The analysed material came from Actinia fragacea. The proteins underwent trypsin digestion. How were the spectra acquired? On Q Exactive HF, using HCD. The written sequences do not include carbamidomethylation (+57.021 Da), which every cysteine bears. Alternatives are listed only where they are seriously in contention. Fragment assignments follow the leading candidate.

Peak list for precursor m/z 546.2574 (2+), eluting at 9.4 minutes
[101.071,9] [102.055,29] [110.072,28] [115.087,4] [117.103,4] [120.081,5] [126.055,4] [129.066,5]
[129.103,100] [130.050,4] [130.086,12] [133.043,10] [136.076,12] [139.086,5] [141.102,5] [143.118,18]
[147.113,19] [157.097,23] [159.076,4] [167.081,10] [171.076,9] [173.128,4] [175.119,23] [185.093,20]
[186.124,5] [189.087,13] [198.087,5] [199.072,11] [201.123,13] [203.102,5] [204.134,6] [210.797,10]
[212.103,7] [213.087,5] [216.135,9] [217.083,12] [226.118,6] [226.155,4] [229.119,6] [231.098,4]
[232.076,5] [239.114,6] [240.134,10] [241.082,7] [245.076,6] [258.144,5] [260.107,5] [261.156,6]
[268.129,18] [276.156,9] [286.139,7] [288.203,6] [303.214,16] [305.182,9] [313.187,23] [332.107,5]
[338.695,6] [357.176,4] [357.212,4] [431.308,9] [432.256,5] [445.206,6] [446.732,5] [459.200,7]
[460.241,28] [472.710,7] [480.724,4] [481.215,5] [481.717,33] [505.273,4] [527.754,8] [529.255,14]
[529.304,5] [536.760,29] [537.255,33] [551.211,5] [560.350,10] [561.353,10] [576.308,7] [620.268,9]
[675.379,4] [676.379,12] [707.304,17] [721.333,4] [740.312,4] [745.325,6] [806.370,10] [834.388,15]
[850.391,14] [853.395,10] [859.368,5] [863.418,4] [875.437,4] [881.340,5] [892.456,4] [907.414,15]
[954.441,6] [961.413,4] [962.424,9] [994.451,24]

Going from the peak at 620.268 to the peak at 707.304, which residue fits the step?
The residue mass of serine (S) is 87.032, which matches the gap of 87.036.

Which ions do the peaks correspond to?
276.156 y2, 460.241 y4, 620.268 y5, 707.304 y6, 806.370 y7, 907.414 y8, 994.451 y9, 185.093 b2, 286.139 b3, 130.050 y1-H2O, 445.206 y8-H2O++, 167.081 b2-H2O, 268.129 b3-H2O, 157.097 a2, 258.144 a3, 537.255 parent-H2O++, 313.187 PSK internal, 102.055 immonium E, 133.043 immonium C(cam)

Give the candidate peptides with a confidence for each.
- PSTVSCPSKE - 99%

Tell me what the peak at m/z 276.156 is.
The annotation at m/z 276.156 is y2, which stands for the last 2 residues (KE), charge 1+.

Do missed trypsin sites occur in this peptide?
The count is 1, after K9.

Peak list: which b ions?
b2 and b3.